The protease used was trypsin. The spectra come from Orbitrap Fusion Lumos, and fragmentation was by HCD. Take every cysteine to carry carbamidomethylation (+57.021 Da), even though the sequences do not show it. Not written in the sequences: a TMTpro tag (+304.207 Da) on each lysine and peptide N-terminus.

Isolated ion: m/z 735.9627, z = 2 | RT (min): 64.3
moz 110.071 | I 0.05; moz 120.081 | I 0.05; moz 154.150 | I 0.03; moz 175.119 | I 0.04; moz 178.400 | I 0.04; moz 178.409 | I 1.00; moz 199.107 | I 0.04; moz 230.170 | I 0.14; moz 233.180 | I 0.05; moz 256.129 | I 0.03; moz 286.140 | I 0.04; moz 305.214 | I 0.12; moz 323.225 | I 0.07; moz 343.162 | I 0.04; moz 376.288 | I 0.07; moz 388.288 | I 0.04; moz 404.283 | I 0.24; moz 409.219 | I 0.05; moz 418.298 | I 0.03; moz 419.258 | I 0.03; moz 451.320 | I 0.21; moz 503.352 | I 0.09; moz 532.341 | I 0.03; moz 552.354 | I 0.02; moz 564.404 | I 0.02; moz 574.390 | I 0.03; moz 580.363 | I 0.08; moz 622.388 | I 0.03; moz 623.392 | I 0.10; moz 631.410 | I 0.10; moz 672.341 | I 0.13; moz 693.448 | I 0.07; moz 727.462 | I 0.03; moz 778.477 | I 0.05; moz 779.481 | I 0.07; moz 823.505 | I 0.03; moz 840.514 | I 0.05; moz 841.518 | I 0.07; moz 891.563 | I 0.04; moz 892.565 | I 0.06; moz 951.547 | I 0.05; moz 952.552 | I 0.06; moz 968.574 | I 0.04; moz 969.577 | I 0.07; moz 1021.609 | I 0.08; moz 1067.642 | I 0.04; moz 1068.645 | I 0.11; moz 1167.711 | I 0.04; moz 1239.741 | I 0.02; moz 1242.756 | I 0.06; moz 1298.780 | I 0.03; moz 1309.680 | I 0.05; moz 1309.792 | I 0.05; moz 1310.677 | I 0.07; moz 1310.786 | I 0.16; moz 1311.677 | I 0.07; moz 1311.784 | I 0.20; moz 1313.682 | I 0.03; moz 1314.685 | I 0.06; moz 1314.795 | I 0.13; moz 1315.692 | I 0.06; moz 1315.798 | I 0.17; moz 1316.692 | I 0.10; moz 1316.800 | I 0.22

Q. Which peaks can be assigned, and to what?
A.
404.283 b1
451.320 y1
305.214 intact tag
631.410 b3
503.352 b2
580.363 y2
376.288 a1
693.448 y3
778.477 b4
840.514 y4
120.081 immonium F
951.547 y5-NH3
968.574 y5
891.563 b5
1067.642 y6

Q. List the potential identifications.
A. VVQFLEK - high, 99%

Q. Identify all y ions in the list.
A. y1, y2, y3, y4, y5 and y6.

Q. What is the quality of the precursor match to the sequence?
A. The calculated m/z is 735.9624, so the error is +0.4 ppm.

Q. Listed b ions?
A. b1, b2, b3, b4 and b5.